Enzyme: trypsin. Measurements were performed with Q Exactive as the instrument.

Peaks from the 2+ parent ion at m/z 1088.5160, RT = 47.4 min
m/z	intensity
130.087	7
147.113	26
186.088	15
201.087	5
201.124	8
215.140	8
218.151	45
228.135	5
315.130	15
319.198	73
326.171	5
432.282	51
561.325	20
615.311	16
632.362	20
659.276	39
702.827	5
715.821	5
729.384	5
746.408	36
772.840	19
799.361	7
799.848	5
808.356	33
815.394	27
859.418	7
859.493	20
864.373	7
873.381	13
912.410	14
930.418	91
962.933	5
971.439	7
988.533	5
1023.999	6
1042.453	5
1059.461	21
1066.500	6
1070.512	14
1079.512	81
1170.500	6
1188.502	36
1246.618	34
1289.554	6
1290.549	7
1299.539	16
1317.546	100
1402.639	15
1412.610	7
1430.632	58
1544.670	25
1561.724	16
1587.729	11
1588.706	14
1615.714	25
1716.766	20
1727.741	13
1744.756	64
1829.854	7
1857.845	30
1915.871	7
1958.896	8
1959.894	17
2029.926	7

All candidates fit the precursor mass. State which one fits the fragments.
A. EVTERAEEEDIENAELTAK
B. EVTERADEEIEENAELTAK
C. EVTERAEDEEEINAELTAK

Candidate C.

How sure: confident
Peak labels: y1-NH3 at 130.087, y1 at 147.113, int. NA at 186.088, int. AE at 201.087, a2 at 201.124, int. LT at 215.140, y2 at 218.151, int. IN at 228.135, int. NAE at 315.130, y3 at 319.198, y4 at 432.282, y5 at 561.325, b5 at 615.311, y6 at 632.362, b11 2+ at 659.276, b12 2+ at 715.821, y7-NH3 at 729.384, y7 at 746.408, b13 2+ at 772.840, b14-H2O 2+ at 799.361, b14-NH3 2+ at 799.848, b14 2+ at 808.356, b7 at 815.394, y15 2+ at 859.418, y8 at 859.493, b15-NH3 2+ at 864.373, b8-H2O at 912.410, b8 at 930.418, b17-NH3 2+ at 971.439, y9 at 988.533, y18 2+ at 1023.999, b9 at 1059.461, prec-H2O 2+ at 1079.512, b10-H2O at 1170.500, b10 at 1188.502, y11 at 1246.618, a11 at 1289.554, a11 M+1 at 1290.549, b11-H2O at 1299.539, b11 at 1317.546, a12 at 1402.639, b12-H2O at 1412.610, b12 at 1430.632, b13 at 1544.670, y14 at 1561.724, b14 at 1615.714, a15 at 1716.766, b15-NH3 at 1727.741, b15 at 1744.756, y16-NH3 at 1829.854, b16 at 1857.845, b17 at 1958.896, b17 M+1 at 1959.894, b18 at 2029.926